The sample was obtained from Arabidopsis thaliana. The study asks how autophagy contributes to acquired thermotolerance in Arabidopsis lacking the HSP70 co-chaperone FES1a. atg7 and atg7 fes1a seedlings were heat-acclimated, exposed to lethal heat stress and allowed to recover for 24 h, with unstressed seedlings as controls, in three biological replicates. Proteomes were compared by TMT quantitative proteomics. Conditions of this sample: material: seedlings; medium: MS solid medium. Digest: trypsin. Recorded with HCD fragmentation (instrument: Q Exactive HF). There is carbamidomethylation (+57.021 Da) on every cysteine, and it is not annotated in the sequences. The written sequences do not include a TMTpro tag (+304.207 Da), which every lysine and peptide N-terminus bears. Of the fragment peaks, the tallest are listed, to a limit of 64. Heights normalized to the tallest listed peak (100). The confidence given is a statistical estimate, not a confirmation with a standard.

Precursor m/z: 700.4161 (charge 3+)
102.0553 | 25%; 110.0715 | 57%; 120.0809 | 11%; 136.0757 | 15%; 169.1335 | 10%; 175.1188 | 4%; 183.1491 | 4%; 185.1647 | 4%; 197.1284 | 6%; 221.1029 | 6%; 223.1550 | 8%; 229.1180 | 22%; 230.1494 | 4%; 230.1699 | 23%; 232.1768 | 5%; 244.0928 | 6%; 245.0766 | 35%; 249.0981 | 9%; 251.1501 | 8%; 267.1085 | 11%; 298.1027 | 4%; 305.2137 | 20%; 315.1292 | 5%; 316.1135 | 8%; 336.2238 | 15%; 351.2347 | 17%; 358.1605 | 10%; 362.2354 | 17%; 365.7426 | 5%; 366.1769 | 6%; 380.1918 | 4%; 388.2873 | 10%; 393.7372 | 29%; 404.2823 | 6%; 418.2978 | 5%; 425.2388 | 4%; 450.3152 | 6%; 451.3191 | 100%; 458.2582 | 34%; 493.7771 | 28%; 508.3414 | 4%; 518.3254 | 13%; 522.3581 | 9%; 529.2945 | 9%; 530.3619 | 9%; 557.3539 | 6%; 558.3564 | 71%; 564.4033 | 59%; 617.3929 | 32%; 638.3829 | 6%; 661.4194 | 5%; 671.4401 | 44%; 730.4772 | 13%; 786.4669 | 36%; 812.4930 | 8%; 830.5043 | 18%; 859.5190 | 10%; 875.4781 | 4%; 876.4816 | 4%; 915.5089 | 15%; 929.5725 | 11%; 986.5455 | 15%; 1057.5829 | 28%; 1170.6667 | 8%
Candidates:
1) GPVIDEAALVEHLK - confident
Molecular formula: C83[13C]14H161N19[15N]4O27
Monoisotopic mass: 2098.2283 Da
Explained intensity: 68%
Residues whose order the peaks leave open: P2-V3
Fragment ions: 451.3191 = y1, 558.3564 = b3, 564.4033 = y2, 110.0715 = immonium H, 671.4401 = b4, 786.4669 = b5, 245.0766 = internal DE, 1057.5829 = b8, 102.0553 = immonium E, 229.1180 = internal ID, 305.2137 = tag ion, 830.5043 = y4, 351.2347 = y3(2+), 362.2354 = b1, 915.5089 = b6, 986.5455 = b7, 267.1085 = internal EH, 929.5725 = y5, 358.1605 = internal IDE, 169.1335 = internal PV-28, 530.3619 = a3, 249.0981 = internal EH-18, 1170.6667 = b9, 223.1550 = internal HL-28, 251.1501 = internal HL, 316.1135 = internal DEA, 812.4930 = y4-18, 197.1284 = internal PV, 557.3539 = y7(2+), 366.1769 = internal VEH, 380.1918 = internal EHL, 298.1027 = internal DEA-18, 425.2388 = internal PVID